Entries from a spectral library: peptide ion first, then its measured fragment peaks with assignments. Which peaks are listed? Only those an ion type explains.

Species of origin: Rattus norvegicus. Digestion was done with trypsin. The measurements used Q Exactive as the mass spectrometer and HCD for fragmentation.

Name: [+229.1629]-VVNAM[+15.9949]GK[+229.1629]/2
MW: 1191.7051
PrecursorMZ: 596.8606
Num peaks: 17
230.170 27 whole tag
301.243 12 a(1)
329.238 15 b(1)
376.276 4 y(1)
400.311 3 a(2)
428.307 8 b(2)
433.297 6 y(2)
514.355 5 a(3)
516.336 7 y(3)-CH4SO
542.351 5 b(3)
564.860 100 precursor-CH4SO++
587.371 4 y(4)-CH4SO
613.385 3 b(4)
696.422 1 b(5)-CH4SO
701.413 7 y(5)-CH4SO
800.482 10 y(6)-CH4SO
864.478 2 y(6)
ID confidence: secure, 99%

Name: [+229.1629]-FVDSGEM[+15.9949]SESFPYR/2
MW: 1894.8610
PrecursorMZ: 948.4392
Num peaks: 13
120.081 9 immonium F
175.119 15 y(1)
230.170 100 whole tag
349.244 39 a(1)
377.239 33 b(1)
418.209 32 y(3)-NH3
435.235 10 y(3)
448.312 10 a(2)
476.305 10 b(2)
591.334 50 b(3)
669.337 23 y(5)
864.426 13 b(6)
916.438 16 precursor-CH4SO++
ID confidence: secure, 99%

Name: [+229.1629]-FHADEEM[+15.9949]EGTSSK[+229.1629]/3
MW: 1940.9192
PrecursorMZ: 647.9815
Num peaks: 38
102.055 7 immonium E
110.071 12 immonium H
187.071 6 int AD
230.170 45 whole tag
245.076 4 int DE
249.090 5 int EM[+15.9949]-CO
257.652 31 b(2)++
259.074 11 int EM[+15.9949]-H2O
277.085 15 int EM[+15.9949]
293.170 8 b(3)++
345.703 3 y(5)-H2O++
349.243 6 a(1)
350.684 100 b(4)++
376.275 35 y(1)
377.238 21 b(1)
415.205 65 b(5)++
463.307 53 y(2)
470.722 14 b(6)-H2O++
479.727 89 b(6)++
486.302 10 a(2)
514.297 49 b(2)
544.238 9 b(7)-H2O++
550.339 72 y(3)
553.245 27 b(7)++
585.334 26 b(3)
633.377 3 y(4)-H2O
651.387 38 y(4)
690.398 11 y(5)-H2O
700.361 42 b(4)
708.409 63 y(5)
801.408 9 a(5)
819.442 14 y(6)-H2O
829.403 29 b(5)
837.450 23 y(6)
920.485 5 y(7)-CH4SO
930.453 11 a(6)
958.447 33 b(6)
1041.478 3 b(7)-CH4SO
ID confidence: secure, 99%